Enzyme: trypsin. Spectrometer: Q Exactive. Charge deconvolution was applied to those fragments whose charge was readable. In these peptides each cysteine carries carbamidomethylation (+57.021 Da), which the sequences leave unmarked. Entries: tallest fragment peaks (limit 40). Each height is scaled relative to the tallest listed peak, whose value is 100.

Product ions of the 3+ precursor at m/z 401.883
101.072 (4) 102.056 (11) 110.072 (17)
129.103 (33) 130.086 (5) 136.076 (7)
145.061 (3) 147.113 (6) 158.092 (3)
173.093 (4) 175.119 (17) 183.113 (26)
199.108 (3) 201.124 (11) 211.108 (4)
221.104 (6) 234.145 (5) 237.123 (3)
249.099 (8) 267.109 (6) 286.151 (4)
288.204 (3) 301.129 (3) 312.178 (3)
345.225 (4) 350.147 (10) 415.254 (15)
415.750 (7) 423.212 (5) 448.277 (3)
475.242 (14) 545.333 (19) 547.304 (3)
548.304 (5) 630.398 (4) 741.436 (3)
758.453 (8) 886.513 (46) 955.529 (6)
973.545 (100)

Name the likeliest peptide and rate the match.
1. EHTYKPTISK (confidence 99%)

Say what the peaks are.
129.103 y1-H2O | 545.333 y5 | 110.072 imm H | 102.056 a1 | 350.147 b3-H2O | 249.099 b2-H2O | 136.076 imm Y | 267.109 b2 | 147.113 y1 | 234.145 y2 | 130.086 y1-NH3 | 448.277 y4

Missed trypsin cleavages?
It has none.

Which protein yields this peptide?
Uncharacterized protein (Tb03.3K10.370, Q57V56), residues 529 to 538.